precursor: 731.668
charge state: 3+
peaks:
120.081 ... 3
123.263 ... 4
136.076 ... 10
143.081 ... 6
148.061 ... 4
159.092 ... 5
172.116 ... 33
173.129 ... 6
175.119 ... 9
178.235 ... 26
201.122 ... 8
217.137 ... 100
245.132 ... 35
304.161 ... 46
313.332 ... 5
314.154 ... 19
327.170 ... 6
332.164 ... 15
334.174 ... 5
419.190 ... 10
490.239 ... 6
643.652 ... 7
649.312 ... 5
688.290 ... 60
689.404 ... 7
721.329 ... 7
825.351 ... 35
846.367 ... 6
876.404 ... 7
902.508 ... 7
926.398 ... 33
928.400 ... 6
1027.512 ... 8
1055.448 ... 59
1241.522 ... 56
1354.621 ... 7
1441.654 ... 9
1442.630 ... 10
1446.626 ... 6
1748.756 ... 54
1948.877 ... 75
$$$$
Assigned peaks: 175.119 y1+ +R | 304.161 y2+ +E | 419.190 y3+ +D | 688.290 y6+ +GPD | 825.351 y7+ +H | 926.398 y8+ +T | 1055.448 y9+ +E | 1241.522 y10+ +W | 1354.621 y11+ +L | 1441.654 y12+ +S | 721.329 y12++ | 846.367 y14++ +SY | 1748.756 y15+ +G | 1948.877 y17+ +SL | 245.132 b2+ +ML | 332.164 b3+ +S | 314.154 b3-H2O+ | 217.137 a2+ | 173.129 internal LS-CO | 201.122 internal LS | 136.076 Imm-Y | 159.092 Imm-W
Top candidate: MLSLGSYSLWETHGPDDER
Posterior probability: 0.99
Alternatives: none
Monoisotopic mass: 2191.9844 Da
Explained intensity: 81%
Backbone bonds with an ion: 14 of 18
Residues the ladder does not order: M1-L2, S6-Y7, G14-D16

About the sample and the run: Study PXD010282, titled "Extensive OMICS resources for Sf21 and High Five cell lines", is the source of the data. The study's record names Spodoptera frugiperda and Trichoplusia ni. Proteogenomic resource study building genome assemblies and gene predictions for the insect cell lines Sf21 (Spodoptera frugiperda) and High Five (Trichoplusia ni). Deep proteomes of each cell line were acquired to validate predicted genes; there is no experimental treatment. Conditions of this sample: strain: High Five; material: cells; extract: tryptic peptides, high pH reversed-phase prefractionated; method: MaxQuant Andromeda peak list, HCD FTMS. Digestion: trypsin. Multiply charged fragments may be listed at their singly charged m/z, since the data were charge-deconvoluted.